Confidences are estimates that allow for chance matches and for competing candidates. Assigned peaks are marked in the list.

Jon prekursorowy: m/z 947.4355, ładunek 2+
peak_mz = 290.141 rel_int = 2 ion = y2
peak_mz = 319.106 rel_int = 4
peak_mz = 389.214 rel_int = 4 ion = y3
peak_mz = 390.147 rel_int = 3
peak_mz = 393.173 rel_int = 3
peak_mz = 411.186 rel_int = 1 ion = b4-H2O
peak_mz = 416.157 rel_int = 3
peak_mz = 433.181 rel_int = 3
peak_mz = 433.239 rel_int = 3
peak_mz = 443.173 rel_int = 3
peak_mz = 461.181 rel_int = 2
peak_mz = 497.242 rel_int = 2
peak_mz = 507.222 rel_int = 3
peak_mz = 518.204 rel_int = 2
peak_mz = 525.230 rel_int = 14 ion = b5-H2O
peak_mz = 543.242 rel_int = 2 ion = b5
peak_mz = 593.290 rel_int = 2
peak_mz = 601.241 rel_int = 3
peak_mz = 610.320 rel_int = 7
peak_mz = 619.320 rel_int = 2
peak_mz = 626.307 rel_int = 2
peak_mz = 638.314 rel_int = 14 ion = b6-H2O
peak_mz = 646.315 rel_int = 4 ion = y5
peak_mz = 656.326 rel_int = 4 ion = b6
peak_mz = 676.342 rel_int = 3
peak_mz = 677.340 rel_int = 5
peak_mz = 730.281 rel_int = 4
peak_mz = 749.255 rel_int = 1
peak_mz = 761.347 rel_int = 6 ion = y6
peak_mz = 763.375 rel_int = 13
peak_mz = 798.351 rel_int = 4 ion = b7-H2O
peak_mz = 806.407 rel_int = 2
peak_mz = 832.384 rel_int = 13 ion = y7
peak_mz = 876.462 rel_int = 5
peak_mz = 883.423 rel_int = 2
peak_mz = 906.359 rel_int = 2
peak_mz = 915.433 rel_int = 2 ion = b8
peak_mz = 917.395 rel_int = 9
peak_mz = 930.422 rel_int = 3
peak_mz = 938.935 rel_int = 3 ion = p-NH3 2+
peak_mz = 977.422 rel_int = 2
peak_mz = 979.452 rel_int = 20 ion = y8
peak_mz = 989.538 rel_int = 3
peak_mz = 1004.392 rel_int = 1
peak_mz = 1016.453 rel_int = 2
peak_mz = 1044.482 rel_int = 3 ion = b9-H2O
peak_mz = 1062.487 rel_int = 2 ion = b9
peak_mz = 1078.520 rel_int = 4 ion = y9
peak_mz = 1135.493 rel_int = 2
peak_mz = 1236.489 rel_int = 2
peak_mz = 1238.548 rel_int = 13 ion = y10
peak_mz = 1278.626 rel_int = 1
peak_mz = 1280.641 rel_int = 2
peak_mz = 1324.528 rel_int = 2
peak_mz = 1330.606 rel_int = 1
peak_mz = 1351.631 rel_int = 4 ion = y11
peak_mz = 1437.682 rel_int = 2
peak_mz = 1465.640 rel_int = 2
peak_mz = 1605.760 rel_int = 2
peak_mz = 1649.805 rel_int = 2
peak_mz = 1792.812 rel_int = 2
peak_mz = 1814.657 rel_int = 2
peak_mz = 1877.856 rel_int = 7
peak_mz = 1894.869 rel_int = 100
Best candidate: EPTTNIC[Carbamidomethyl]VFADEQVDR
ID confidence: high, 99%
Precursor mass error: -0.5 ppm; Share of listed intensity explained: 34%; Bonds covered: 9 of 15; From protein: Trans-3-hydroxy-L-proline dehydratase (L3HYPDH, Q96EM0); Species: Homo sapiens

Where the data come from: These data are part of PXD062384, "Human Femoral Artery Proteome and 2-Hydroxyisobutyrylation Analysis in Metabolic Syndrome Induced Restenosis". Species: Homo sapiens. The protease used was trypsin. For these measurements the instrument was timsTOF Pro. Note that fragments of known charge are reported as if singly charged.